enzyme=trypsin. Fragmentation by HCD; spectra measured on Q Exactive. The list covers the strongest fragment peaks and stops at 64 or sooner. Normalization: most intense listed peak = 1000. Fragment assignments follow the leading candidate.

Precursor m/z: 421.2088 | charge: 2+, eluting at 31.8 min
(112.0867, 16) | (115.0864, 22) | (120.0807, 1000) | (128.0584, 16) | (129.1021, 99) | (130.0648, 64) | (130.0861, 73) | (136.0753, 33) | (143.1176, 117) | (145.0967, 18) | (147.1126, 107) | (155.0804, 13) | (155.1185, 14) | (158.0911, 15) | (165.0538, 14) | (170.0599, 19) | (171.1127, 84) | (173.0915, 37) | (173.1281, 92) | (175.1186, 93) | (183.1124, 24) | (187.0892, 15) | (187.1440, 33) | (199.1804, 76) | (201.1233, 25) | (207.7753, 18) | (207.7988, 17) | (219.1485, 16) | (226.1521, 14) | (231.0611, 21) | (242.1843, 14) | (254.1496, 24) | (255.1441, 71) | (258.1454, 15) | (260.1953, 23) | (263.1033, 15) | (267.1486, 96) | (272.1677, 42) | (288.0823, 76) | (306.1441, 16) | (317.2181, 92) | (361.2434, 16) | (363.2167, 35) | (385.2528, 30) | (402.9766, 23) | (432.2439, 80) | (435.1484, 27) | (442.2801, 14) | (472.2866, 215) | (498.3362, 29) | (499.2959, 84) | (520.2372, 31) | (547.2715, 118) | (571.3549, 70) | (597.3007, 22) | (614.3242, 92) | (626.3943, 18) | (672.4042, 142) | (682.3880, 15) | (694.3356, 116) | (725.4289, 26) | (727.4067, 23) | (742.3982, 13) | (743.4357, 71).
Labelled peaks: imm(F) (120.0807); y1-18 (129.1021); y1-17 (130.0861); int. GL-28 (143.1176); y1 (147.1126); int. GL (171.1127); int. DD (231.0611); y2-18 (242.1843); y2 (260.1953); int. FD (263.1033); a2 (267.1486); int. DDG (288.0823); y3 (317.2181); y4 (432.2439); int. FDDG (435.1484); y5 (547.2715); y6 (694.3356)
Candidates:
#1 FFDDGLK	almost certain
Modified residues: none
Chemical formula: C40H56N8O12
Theoretical neutral mass: 840.4018 Da
Neutral mass: 840.403 Da
Peptide ends: one end was not made by the enzyme
Order not shown by the fragments: none